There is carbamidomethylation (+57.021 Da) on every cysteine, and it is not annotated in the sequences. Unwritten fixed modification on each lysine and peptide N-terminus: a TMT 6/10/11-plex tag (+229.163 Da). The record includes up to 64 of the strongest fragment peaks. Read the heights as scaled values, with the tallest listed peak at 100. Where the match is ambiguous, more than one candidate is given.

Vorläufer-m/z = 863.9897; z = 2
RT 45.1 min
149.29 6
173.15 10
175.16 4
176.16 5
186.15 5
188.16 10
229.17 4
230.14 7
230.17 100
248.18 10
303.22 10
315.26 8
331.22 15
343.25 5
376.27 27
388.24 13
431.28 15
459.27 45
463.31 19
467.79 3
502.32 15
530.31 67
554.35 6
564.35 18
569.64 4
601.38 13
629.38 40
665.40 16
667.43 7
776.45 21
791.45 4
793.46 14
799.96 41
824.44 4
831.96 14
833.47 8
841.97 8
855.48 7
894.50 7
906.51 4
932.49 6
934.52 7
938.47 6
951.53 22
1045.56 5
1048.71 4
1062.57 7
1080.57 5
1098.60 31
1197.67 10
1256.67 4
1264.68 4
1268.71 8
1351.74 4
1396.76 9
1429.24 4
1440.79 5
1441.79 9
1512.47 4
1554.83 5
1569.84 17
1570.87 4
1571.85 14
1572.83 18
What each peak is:
376.27  y1
463.31  y2
564.35  y3
665.40  y4
793.46  y5
894.50  y6
951.53  y7
1098.60  y8
1197.67  y9
1268.71  y10
1396.76  y12
331.22  b1
388.24  b2
459.27  b3
530.31  b4
629.38  b5
776.45  b6
833.47  b7
934.52  b8
1062.57  b9
1264.68  b11
303.22  a1
431.28  a3
502.32  a4
601.38  a5
855.48  precursor-NH3(2+)
230.17  tag ion
Peptide call: TGAAVFGTQTTSK
Probability correct: 99%
Molecular formula: C70[13C]8H129N17[15N]2O24; Precursor error: -1.1 ppm; Share of listed intensity explained: 67%; Backbone bonds with an ion: 12 of 12; Protein: E3 SUMO-protein ligase RanBP2 (Ranbp2, Q9ERU9); Order taken from the database: none

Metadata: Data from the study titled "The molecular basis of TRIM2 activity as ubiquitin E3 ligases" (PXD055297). Species listed for the study: Homo sapiens and Mus musculus. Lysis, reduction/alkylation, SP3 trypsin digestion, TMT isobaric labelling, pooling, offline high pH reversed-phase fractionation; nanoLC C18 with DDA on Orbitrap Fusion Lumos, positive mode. The sample: method: TMT isobaric labelling, high pH reversed-phase fractionation, nanoLC-MS/MS DDA; fraction: fraction 3. Digestion enzyme: trypsin. Frag. method: HCD.